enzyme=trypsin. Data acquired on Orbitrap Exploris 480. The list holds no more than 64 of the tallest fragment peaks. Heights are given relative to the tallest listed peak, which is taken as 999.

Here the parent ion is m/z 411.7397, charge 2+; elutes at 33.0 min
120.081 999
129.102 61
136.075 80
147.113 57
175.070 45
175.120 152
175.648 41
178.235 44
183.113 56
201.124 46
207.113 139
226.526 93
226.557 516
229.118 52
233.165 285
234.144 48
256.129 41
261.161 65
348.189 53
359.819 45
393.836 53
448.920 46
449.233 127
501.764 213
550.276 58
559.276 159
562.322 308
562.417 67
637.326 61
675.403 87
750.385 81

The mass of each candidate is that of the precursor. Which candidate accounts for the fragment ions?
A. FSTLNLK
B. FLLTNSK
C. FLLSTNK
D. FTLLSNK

The answer is B.

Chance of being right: 99%
Fragment matches:
mz,ion
120.081,F immonium
129.102,y_1-H2O
147.113,y_1
233.165,a_2
234.144,y_2
261.161,b_2
348.189,y_3
449.233,y_4
562.322,y_5
675.403,y_6